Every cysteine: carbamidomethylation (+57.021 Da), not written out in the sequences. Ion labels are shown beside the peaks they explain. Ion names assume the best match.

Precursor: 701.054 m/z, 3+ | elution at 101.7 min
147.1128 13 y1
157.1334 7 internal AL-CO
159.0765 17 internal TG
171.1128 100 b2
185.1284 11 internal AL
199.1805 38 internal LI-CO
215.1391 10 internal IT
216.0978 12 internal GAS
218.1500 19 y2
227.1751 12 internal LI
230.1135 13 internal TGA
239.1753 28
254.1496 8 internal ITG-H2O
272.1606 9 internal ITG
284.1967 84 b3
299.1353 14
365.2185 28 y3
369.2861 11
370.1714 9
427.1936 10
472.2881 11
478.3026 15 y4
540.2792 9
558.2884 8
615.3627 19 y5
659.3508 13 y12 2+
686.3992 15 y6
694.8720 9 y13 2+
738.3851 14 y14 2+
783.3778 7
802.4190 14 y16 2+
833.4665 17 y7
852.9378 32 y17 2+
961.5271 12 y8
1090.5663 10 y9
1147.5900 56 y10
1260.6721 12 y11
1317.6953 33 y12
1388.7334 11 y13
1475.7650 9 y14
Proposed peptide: VALITGASAGLGEQFAHLFAK - 99%
Theoretical neutral mass: 2100.1368 Da
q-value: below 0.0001
Neutral mass: 2100.140 Da
Order not shown by the fragments: V1-A2, G6-A7

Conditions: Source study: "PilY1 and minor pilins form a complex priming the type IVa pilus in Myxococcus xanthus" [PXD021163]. Taxon: Myxococcus xanthus DK 1622. Recorded for this sample: strain: DK1622 derivative. Proteins were digested with trypsin. The experiment used Q Exactive as its mass spectrometer.